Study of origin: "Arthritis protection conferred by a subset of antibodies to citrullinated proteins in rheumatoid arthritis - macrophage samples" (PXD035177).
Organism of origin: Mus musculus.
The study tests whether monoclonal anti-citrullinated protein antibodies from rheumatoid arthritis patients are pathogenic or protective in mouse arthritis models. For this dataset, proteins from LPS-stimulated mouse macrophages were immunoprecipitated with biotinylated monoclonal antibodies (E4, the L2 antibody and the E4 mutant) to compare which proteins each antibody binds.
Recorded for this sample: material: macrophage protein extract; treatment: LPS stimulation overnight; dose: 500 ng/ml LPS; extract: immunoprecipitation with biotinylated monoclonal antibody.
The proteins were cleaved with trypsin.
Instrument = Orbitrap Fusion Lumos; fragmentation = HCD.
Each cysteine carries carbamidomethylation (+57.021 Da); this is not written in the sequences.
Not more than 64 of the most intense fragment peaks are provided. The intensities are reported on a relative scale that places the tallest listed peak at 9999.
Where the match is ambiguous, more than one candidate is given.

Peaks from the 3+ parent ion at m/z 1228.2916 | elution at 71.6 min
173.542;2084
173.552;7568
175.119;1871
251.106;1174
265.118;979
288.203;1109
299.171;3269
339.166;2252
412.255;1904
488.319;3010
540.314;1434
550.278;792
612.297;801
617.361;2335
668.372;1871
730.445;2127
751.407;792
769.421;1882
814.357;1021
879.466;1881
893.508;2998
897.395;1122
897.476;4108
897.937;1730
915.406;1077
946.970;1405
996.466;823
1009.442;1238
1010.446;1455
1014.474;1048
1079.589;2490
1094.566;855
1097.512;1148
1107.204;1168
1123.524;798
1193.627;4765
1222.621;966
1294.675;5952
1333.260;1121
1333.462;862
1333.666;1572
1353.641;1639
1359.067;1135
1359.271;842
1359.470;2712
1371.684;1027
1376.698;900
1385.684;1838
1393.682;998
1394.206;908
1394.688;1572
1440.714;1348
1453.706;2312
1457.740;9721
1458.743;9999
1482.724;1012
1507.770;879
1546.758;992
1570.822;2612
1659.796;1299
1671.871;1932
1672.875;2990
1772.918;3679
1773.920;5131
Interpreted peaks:
175.119 y1 +R
288.203 y2 +L
488.319 y4 +SL
617.361 y5 +E
730.445 y6 +L
893.508 y7 +Y
1079.589 y8 +W
1193.627 y9 +N
1294.675 y10 +T
1457.740 y11 +Y
1570.822 y12 +L
1671.871 y13 +T
1772.918 y14 +T
299.171 b3 +NAL
412.255 b4 +L
540.314 b5 +Q
668.372 b6 +Q
769.421 b7 +T
897.476 b8 +Q
1440.714 y11-NH3
751.407 b7-H2O
879.466 b8-H2O
265.118 int(YT)
1458.743 y11 13C
1672.875 y13 13C
1773.920 y14 13C
Top candidate: NALLQQTQPLDSSGEQTVTTLYTNWYLESLLR
Probability correct: 99%
Other candidates: n/a
Precursor mass error: +0.1 ppm
Explained intensity: 60%
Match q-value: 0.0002
Organism: Mus musculus
Neutral mass: 3681.853 Da
Residues whose order the peaks leave open: N1-L3, P9-V18, S29-L30